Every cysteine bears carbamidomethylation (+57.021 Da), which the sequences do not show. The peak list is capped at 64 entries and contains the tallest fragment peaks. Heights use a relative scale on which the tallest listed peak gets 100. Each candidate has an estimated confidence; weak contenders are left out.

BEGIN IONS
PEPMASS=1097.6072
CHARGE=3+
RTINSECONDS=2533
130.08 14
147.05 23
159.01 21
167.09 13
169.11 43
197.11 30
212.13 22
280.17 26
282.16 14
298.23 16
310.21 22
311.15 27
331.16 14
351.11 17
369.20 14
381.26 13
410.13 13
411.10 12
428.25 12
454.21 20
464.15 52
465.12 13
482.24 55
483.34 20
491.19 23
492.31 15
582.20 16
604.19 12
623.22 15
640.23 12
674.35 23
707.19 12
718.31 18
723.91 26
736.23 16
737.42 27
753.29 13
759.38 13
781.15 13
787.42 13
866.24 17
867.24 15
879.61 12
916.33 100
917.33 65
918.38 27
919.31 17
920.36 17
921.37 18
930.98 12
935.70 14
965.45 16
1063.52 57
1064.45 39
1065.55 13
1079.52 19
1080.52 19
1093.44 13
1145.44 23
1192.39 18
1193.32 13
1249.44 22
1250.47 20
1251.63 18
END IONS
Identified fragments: 147.05 -> y1; 331.16 -> y3; 491.19 -> y4; 604.19 -> y5; 718.31 -> y6; 410.13 -> y7(2+); 916.33 -> y8; 1063.52 -> y9; 1249.44 -> y11; 866.24 -> y16(2+); 282.16 -> b3; 369.20 -> b4; 482.24 -> b5; 920.36 -> b9; 781.15 -> b15(2+); 935.70 -> b18(2+); 167.09 -> b2-18; 351.11 -> b4-18; 464.15 -> b5-18; 454.21 -> a5; 674.35 -> b7-18 or b13(2+); 465.12 -> b5-18 iso1; 483.34 -> b5 iso1; 917.33 -> y8 iso1; 1064.45 -> y9 iso1; 1250.47 -> y11 iso1
Proposed peptide: IAPSLPLDLSINIVNPVIATGEFPTNLCAIK
Probability: 0.99
Could also be: none found
PTMs: only the fixed ones; Molecular formula: C150H248N36O44S; Theoretical neutral mass: 3289.7996 Da; Precursor error: +0.1 ppm; Intensity explained: 51%; Bond coverage: 15 of 30; Protein match: CLIP-associating protein (chb, Q9NBD7); Residues: 1363-1393; Residues whose order the peaks leave open: I1-P3, P6-L9, S10-N15, P16-I18, A19-T20, G21-E22, A29-I30

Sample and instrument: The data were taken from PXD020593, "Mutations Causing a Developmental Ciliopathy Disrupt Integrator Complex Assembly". The study's record names Drosophila melanogaster and Homo sapiens. The sample: strain: S2. Protease for the digest: trypsin. The measurements were made on Orbitrap Fusion. Fragment m/z values are accurate only to about 0.5.